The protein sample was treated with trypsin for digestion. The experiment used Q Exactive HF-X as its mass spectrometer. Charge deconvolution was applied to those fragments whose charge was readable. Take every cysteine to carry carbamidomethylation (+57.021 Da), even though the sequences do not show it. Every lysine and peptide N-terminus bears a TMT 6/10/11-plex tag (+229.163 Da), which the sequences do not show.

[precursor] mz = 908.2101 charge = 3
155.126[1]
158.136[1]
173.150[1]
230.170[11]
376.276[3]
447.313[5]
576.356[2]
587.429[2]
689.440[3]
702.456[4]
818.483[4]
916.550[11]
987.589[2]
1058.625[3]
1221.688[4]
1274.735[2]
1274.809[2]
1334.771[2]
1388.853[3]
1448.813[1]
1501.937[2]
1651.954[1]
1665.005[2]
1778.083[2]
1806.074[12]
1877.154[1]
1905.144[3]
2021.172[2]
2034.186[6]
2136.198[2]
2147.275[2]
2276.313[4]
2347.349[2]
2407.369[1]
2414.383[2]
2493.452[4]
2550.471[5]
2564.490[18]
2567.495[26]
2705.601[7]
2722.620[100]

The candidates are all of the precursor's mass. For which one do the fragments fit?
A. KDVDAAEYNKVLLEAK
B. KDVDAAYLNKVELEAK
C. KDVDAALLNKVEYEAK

Option B.

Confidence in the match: 0.99
Explained peaks: tag ion 230.17 | y1 376.28 | y2 447.31 | y3 576.36 | b1 587.43 | y4 689.44 | b2 702.46 | y5 818.48 | b4 916.55 | b5 987.59 | b6 1058.63 | b7 1221.69 | y7 1274.81 | b8 1334.77 | y8 1388.85 | b9 1448.81 | y9 1501.94 | y10 1665.01 | a10 1778.08 | b10 1806.07 | a11 1877.15 | b11 1905.14 | y14 2021.17 | b12 2034.19 | y15 2136.20 | b13 2147.28 | b14 2276.31 | b15 2347.35 | prec 2722.62